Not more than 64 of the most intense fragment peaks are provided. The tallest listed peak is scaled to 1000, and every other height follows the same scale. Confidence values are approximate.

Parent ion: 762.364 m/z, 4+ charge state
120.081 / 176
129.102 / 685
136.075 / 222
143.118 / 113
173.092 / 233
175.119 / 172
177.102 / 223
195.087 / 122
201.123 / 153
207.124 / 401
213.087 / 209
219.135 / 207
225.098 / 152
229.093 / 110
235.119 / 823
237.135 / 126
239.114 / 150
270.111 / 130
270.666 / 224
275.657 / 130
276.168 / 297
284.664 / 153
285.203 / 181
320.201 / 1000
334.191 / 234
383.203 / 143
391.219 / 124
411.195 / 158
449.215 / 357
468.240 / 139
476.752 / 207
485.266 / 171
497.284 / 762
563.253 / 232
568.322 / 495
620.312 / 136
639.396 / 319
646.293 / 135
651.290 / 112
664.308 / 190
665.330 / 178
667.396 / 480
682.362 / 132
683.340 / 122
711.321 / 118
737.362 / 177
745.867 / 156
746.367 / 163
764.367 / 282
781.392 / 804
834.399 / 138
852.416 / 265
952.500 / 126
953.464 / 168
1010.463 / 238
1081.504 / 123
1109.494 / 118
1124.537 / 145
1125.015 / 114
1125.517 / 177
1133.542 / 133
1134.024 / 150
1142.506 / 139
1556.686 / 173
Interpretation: RKPDAVNNGQTATHPDGYNGTAPHVDNTV
ID confidence: 0.90
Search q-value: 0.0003
From protein: Putative opsin-like protein (AA0117_g1863, A0A177E1U0)
Order not fixed by the main ion series: R1-K2, P3-D4, N8-G9, Q10-H14, P15-Y18, N19-G20, P23-N27, T28-V29
Matched peaks:
y2 219.135
y7 781.392
y8 852.416
y9 953.464
y11 1124.537
y15 1556.686
b2 285.203
b4 497.284
b5 568.322
b5++ 284.664
b6 667.396
b6++ 334.191
b7++ 391.219
b9 952.500
b9++ 476.752
b14++ 745.867
b22++ 1133.542
y2-H2O 201.123
y7-NH3 764.367
y8-H2O 834.399
y13-NH3++ 664.308
b5-H2O++ 275.657
b9-NH3++ 468.240
b14-NH3++ 737.362
b19-NH3++ 1010.463
b22-NH3++ 1125.015
a6 639.396
internal-TA 173.092
internal-HP-CO 207.124
internal-PD 213.087
internal-NN 229.093
internal-HP 235.119
internal-HV 237.135
internal-TH 239.114
internal-PDG 270.111
internal-PHVD 449.215
Imm-Y 136.075
b14++ M+1 746.367
b22-NH3++ M+1 1125.517

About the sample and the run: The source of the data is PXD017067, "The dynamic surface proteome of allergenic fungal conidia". Experimental condition: organism: Alternaria alternata; material: resting conidia. The proteins had been digested by trypsin. The peptides were measured on Q Exactive.